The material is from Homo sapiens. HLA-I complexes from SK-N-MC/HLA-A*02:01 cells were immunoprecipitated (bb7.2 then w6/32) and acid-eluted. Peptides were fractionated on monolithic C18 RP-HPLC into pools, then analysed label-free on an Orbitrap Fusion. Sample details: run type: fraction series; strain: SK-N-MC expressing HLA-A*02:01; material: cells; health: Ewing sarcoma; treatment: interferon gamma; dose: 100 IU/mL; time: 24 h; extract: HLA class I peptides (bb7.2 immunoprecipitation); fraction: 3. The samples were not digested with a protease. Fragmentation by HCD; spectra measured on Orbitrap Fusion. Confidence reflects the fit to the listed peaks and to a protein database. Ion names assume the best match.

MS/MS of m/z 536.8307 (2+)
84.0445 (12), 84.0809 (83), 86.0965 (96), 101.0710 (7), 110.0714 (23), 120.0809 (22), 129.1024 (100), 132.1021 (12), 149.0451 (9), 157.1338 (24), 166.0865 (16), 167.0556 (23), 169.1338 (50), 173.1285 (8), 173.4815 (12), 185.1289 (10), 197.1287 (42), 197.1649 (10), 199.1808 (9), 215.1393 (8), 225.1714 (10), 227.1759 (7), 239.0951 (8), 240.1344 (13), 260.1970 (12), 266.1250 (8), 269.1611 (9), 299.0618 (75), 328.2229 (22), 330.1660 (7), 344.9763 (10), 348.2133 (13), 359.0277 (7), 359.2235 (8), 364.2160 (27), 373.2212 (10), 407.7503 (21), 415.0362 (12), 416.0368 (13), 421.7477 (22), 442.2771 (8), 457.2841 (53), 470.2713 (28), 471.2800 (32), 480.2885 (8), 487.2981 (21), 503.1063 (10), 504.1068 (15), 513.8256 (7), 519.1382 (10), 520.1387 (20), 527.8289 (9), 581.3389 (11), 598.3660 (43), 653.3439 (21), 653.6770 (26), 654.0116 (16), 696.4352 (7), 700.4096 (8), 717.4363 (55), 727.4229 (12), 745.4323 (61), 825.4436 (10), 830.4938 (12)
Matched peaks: imm. E-H2O at 84.0445 | imm. K-NH3 at 84.0809 | imm. L/I at 86.0965 | imm. F at 120.0809 | y1 at 132.1021 | y3 at 328.2229 | b6-H2O++ at 364.2160 | b6++ at 373.2212 | b7++ at 421.7477 | a4 at 442.2771 | y4-H2O at 457.2841 | b4 at 470.2713 | b8++ at 471.2800 | precursor-H2O++ at 527.8289 | b5-NH3 at 581.3389 | b5 at 598.3660 | a6 at 717.4363 | b6-H2O at 727.4229 | b6 at 745.4323
Shortlist:
- RLAEKFPVI (99%)
Mods: none; Calculated mass: 1071.6441 Da; Intensity explained: 44%; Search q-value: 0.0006; Protein: Sorting nexin-18 (SNX18, Q96RF0); Organism: Homo sapiens; Measured neutral mass: 1071.647 Da; Order not shown by the fragments: R1-E4